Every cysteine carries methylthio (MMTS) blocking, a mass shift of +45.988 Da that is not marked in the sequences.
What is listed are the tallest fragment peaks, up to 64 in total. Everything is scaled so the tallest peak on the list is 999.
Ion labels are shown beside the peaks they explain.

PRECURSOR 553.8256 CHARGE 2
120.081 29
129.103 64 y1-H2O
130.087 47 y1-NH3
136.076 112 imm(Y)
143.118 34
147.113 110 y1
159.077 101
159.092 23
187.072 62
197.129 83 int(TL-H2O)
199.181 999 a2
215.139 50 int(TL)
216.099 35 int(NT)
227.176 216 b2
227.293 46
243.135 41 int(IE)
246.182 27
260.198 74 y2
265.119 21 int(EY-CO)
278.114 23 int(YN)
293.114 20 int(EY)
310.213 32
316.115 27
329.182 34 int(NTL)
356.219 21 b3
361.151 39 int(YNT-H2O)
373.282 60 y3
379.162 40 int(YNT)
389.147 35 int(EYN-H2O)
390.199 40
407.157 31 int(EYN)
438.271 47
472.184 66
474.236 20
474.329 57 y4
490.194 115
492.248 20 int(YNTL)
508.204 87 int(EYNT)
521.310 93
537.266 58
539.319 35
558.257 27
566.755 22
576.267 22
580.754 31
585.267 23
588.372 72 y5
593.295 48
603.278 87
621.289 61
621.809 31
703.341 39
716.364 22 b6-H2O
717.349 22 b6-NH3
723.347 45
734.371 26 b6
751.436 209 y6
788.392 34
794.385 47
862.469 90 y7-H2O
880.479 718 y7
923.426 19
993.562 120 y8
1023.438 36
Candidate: LIEYNTLLK - 99%
Formula: C52H87N11O15
Monoisotopic mass: 1105.6383 Da
Bond coverage: 8 of 8
Observed mass: 1105.637 Da

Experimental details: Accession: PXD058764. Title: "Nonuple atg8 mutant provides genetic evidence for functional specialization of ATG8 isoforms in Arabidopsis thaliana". The sample analysed here came from Arabidopsis thaliana. enzyme=trypsin. How were the spectra acquired? On Orbitrap Exploris 480, using HCD.